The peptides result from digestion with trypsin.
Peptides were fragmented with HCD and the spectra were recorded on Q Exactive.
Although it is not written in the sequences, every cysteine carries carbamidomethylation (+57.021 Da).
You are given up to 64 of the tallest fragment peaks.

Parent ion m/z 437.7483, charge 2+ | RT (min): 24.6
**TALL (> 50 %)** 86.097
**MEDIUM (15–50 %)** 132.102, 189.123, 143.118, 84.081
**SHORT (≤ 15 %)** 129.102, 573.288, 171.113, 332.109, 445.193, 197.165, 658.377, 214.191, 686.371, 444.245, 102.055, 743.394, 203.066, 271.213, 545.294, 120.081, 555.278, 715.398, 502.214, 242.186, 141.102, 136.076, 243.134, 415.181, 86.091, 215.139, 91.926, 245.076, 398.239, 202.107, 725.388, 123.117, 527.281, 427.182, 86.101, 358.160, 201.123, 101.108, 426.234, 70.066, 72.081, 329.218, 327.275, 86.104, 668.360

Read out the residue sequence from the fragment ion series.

Since the precursor at m/z 437.7483 has charge 2+, its neutral mass is 873.482 Da.

Series: b; read from: N-terminus; start: a proton (1.007):
b2 242.186: +241.179 = possibly K + L/I (order not shown)
b3 329.218: +87.032 = S
b4 444.245: +115.027 = D
b5 573.288: +129.043 = E
b6 686.371: +113.083 = L/I
b7 743.394: +57.023 = G
From the final b ion to the full peptide (MH+, water subtracted): 113.08 = L/I

Putting the steps together: [241.179]SDELGL. This is not a full sequence. L = Leu or Ile.

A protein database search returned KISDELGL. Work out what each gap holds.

KI weighs 241.179, for the gap of 241.179.
The peptide's calculated mass is 873.481 Da.

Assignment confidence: confident
Identified fragments: 132.10 (y1), 189.12 (y2), 242.19 (b2), 329.22 (b3), 444.25 (b4), 573.29 (b5), 686.37 (b6), 743.39 (b7), 171.11 (y2-H2O), 426.23 (b4-H2O), 555.28 (b5-H2O), 668.36 (b6-H2O), 725.39 (b7-H2O), 101.11 (a1), 214.19 (a2), 545.29 (a5), 658.38 (a6), 715.40 (a7), 201.12 (internal IS), 203.07 (internal SD), 215.14 (internal EL-CO), 243.13 (internal EL), 245.08 (internal DE), 332.11 (internal SDE), 358.16 (internal DEL), 415.18 (internal DELG), 445.19 (internal ISDE), 84.08 (imm(K-NH3)), 86.10 (imm(L/I)), 102.06 (imm(E))